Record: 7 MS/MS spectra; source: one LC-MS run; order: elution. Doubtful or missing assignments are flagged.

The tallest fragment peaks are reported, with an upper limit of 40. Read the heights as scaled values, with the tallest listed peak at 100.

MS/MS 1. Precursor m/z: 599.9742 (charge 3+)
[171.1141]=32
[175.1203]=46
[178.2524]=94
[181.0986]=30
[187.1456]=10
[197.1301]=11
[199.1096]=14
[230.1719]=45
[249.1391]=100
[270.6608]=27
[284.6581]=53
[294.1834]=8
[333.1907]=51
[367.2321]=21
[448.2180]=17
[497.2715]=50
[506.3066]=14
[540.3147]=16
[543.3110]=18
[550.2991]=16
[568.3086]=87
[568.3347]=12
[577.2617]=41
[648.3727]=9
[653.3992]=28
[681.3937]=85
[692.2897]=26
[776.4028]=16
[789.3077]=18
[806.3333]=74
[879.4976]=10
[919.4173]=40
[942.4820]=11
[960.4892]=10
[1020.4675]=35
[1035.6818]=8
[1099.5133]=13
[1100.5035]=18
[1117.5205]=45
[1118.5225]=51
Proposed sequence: [TMT6plex]-H[Oxidation]NALPTINDEDSAR - 60%
Peaks accounted for:
* 175.1203 = y1
* 333.1907 = y3
* 448.2180 = y4
* 577.2617 = y5
* 692.2897 = y6
* 806.3333 = y7
* 919.4173 = y8
* 1020.4675 = y9
* 1117.5205 = y10
* 497.2715 = b2
* 249.1391 = b2²⁺
* 568.3086 = b3
* 284.6581 = b3²⁺
* 681.3937 = b4
* 879.4976 = b6
* 789.3077 = y7-NH3
* 1099.5133 = y10-H2O
* 1100.5035 = y10-NH3
* 550.2991 = b3-H2O
* 540.3147 = a3
* 653.3992 = a4
* 171.1141 = internal-PT-CO
* 181.0986 = internal-PT-H2O
* 199.1096 = internal-PT
* 230.1719 = cleaved tag
* 1118.5225 = y10 isotope

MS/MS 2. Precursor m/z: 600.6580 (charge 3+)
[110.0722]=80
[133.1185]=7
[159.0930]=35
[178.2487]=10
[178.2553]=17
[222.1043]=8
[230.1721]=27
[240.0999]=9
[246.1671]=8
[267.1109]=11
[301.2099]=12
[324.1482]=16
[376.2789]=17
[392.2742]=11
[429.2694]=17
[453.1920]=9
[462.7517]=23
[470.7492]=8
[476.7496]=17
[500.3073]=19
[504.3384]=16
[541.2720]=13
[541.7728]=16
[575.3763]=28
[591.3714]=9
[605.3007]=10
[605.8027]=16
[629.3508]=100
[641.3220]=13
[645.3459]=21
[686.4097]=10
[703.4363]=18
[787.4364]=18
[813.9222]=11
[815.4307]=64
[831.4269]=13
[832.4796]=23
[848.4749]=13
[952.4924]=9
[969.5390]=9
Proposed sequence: unknown

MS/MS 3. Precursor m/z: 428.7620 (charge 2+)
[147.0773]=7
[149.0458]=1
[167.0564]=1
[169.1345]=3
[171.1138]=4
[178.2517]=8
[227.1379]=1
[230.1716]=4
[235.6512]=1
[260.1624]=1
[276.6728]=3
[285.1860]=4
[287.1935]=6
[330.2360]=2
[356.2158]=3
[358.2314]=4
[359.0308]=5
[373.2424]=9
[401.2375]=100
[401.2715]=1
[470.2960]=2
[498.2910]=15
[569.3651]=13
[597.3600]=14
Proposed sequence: [TMT6plex]-GNPVIGA - 95%
Peaks accounted for:
* 147.0773 = y2
* 260.1624 = y3
* 287.1935 = b1
* 401.2375 = b2
* 498.2910 = b3
* 597.3600 = b4
* 373.2424 = a2
* 470.2960 = a3
* 569.3651 = a4
* 171.1138 = internal-IG
* 230.1716 = cleaved tag

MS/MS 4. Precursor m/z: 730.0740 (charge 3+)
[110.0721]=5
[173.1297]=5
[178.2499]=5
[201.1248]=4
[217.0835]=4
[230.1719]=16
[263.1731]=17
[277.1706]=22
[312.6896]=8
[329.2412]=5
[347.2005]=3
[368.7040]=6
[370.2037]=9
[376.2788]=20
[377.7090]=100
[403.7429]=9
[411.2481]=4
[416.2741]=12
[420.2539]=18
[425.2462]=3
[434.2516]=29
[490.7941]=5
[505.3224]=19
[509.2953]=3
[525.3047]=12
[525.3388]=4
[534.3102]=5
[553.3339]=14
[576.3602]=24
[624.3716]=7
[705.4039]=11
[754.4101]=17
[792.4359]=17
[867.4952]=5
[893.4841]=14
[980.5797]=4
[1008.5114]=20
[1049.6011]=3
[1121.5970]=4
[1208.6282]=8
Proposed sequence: unidentified

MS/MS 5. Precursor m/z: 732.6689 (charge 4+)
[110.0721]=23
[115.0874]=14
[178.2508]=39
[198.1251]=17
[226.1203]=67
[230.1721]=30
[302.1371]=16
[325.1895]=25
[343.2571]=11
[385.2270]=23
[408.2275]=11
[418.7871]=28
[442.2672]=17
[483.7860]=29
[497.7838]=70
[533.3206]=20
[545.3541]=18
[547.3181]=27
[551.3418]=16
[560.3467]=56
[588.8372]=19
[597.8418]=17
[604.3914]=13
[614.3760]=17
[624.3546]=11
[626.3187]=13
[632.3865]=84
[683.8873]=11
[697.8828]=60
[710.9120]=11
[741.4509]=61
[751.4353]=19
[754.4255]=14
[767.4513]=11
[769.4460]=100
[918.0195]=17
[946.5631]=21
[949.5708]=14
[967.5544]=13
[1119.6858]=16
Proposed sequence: [TMT6plex]-LTTSHPQVTAELVSDP[Oxidation]ADSK[TMT6plex]K[TMT6plex] - 55%
Peaks accounted for:
* 1119.6858 = y6
* 560.3467 = y6²⁺
* 710.9120 = y9²⁺
* 767.4513 = y10²⁺
* 918.0195 = y13²⁺
* 967.5544 = y14²⁺
* 343.2571 = b1
* 545.3541 = b3
* 632.3865 = b4
* 769.4460 = b5
* 385.2270 = b5²⁺
* 497.7838 = b7²⁺
* 547.3181 = b8²⁺
* 597.8418 = b9²⁺
* 697.8828 = b11²⁺
* 754.4255 = b12²⁺
* 551.3418 = y6-H2O²⁺
* 614.3760 = b4-H2O
* 751.4353 = b5-H2O
* 588.8372 = b9-H2O²⁺
* 624.3546 = b10-H2O²⁺
* 604.3914 = a4
* 741.4509 = a5
* 198.1251 = internal-PQ-CO
* 226.1203 = internal-PQ
* 302.1371 = internal-TAE
* 325.1895 = internal-PQV
* 626.3187 = internal-PQVTAE
* 110.0721 = H immonium
* 230.1721 = cleaved tag

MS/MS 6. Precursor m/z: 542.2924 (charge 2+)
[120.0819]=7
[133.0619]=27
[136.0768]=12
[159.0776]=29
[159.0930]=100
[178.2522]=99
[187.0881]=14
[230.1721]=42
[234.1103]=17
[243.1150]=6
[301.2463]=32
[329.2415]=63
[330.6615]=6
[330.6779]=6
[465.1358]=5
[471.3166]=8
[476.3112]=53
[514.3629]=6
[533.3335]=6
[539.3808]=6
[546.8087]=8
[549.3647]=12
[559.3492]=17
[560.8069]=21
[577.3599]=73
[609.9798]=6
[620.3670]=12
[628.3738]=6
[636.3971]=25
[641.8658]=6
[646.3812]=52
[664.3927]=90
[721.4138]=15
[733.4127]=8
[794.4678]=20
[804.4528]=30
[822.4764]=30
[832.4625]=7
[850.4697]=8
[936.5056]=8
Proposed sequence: [TMT6plex]-VFTSWTGG - 99%
Peaks accounted for:
* 133.0619 = y2
* 234.1103 = y3
* 329.2415 = b1
* 476.3112 = b2
* 577.3599 = b3
* 664.3927 = b4
* 850.4697 = b5
* 559.3492 = b3-H2O
* 646.3812 = b4-H2O
* 832.4625 = b5-H2O
* 301.2463 = a1
* 549.3647 = a3
* 636.3971 = a4
* 822.4764 = a5
* 159.0776 = internal-TG
* 120.0819 = F immonium
* 159.0930 = W immonium
* 230.1721 = cleaved tag

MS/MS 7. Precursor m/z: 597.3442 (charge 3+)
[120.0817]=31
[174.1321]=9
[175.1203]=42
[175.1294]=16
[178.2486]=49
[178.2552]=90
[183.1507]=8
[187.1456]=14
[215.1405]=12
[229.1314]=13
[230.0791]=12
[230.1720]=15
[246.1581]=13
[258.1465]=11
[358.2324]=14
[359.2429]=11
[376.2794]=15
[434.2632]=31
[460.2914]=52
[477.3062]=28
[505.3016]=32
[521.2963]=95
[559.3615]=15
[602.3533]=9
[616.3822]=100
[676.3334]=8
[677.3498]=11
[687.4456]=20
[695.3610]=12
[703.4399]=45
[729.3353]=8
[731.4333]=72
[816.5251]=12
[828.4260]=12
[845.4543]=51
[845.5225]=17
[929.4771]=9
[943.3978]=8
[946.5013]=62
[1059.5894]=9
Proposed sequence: [TMT6plex]-FGAP[Oxidation]LITNDGVTIAR - 60%
Peaks accounted for:
* 175.1203 = y1
* 246.1581 = y2
* 359.2429 = y3
* 460.2914 = y4
* 559.3615 = y5
* 616.3822 = y6
* 845.4543 = y8
* 946.5013 = y9
* 1059.5894 = y10
* 434.2632 = b2
* 505.3016 = b3
* 731.4333 = b5
* 229.1314 = y2-NH3
* 828.4260 = y8-NH3
* 929.4771 = y9-NH3
* 521.2963 = y10-H2O²⁺
* 477.3062 = a3
* 703.4399 = a5
* 187.1456 = internal-IT-CO
* 215.1405 = internal-IT
* 230.0791 = internal-ND
* 258.1465 = internal-GVT
* 120.0817 = F immonium
* 230.1720 = cleaved tag

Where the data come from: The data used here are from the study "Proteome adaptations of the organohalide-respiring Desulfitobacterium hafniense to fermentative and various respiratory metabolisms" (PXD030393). The specimen is from Desulfitobacterium hafniense DCB-2. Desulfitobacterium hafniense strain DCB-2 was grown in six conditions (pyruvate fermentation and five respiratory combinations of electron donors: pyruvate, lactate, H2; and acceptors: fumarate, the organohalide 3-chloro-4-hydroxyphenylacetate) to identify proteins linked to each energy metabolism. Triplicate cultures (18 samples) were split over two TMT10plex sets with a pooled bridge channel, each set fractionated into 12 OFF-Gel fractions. Recorded for this sample: strain: DCB-2; material: cells; extract: OFF-Gel peptide fraction; fraction: 03. Proteolysis: trypsin. Spectra from Orbitrap Fusion Lumos, fragmentation method HCD.